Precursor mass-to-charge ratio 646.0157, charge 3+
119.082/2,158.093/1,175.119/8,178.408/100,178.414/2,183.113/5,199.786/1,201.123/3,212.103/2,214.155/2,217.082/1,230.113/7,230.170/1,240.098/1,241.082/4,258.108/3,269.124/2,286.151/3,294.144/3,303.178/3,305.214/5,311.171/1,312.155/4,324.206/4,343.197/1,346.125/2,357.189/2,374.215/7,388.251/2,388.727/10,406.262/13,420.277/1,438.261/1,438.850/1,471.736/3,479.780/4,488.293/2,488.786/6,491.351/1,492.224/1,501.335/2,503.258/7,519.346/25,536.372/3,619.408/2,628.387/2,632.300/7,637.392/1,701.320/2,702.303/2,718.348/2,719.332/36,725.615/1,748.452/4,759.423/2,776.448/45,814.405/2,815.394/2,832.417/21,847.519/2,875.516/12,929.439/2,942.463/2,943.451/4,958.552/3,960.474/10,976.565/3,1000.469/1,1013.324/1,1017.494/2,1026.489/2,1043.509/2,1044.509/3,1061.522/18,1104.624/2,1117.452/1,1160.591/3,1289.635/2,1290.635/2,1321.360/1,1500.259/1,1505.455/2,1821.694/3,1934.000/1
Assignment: (+304.21)-TLQEVTQLSQ(+0.98)EAQR
Confidence: confident, 99%
Close rivals: none
Modifications: a TMTpro tag on the N-terminus and deamidation on Q10
Formula: C75[13C]7H139N21[15N]2O30
Cleavages seen: 13 of 13
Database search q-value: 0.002
Protein: Trifunctional enzyme subunit alpha, mitochondrial (HADHA, P40939)
Species: Homo sapiens
Peak annotations: 776.448 [b4], 719.332 [y6], 519.346 [b2], 832.417 [y7], 1061.522 [y9], 406.262 [b1], 875.516 [b5], 960.474 [y8], 175.119 [y1], 503.258 [y4], 374.215 [y3], 632.300 [y5], 230.113 [int(TQ)], 305.214 [whole tag], 183.113 [int(VT-H2O)], 748.452 [a4], 943.451 [y8-NH3], 201.123 [int(VT)], 958.552 [b6-H2O], 286.151 [y2-NH3], 258.108 [int(QE)], 976.565 [b6], 303.178 [y2], 1160.591 [y10], 471.736 [y8-H2O++], 759.423 [b4-NH3], 942.463 [y8-H2O], 814.405 [y7-H2O], 501.335 [b2-H2O], 1104.624 [b7], 357.189 [y3-NH3], 212.103 [int(TQ-H2O)], 619.408 [a3], 701.320 [y6-H2O], 1290.635 [y11 isotope], 702.303 [y6-NH3], 346.125 [int(SQ(+0.98)E)], 1043.509 [y9-H2O], 1289.635 [y11], 847.519 [a5], 815.394 [y7-NH3], 343.197 [int(TQL)], 217.082 [int(SQ(+0.98))], 158.093 [y1-NH3], 491.351 [a2], 240.098 [int(QE-H2O)]

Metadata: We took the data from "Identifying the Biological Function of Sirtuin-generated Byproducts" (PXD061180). Species: Homo sapiens. Conditions of this sample: strain: HCT116; material: cell lysate; extract: soluble fraction after 48-58 °C heat gradient; multiplexed treatments: water control, O-acetyl-ADP-ribose, ADP-ribose, nicotinamide, NAD, AMP (1 mM each). Proteolytic enzyme: trypsin. The measurements used Orbitrap Fusion Lumos as the mass spectrometer and HCD for fragmentation.